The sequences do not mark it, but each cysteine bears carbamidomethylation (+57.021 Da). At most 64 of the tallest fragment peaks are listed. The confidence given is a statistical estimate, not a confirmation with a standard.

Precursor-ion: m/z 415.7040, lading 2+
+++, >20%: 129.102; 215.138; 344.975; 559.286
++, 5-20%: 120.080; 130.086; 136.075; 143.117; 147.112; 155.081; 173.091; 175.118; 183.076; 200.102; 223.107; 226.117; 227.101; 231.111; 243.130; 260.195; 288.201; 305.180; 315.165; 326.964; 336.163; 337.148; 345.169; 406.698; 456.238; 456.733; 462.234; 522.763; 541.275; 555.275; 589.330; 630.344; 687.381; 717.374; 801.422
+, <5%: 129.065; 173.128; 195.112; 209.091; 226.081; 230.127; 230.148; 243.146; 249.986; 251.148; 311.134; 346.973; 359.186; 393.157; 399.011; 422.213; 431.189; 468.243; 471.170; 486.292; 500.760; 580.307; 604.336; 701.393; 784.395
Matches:
1. QFSYGTK: 65%
2. something else: 35%
Fragment matches:
| m/z | ion |
|---|---|
| 120.080 | immonium F |
| 129.102 | y1-H2O |
| 130.086 | y1-NH3 |
| 136.075 | immonium Y |
| 147.112 | y1 |
| 226.117 | y4-NH3^2 |
| 230.148 | y2-H2O |
| 305.180 | y3 |
| 406.698 | precursor-H2O^2 |
| 468.243 | y4 |
| 555.275 | y5 |

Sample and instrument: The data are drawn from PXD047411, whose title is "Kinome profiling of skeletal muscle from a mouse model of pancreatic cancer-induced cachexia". Species of origin: Mus musculus. Recorded for this sample: strain: C57BL/6J; material: quadriceps muscle; extract: multiplexed kinase inhibitor bead enrichment. Proteolytic enzyme: trypsin. Mass spectrometer Q Exactive HF, fragmentation HCD.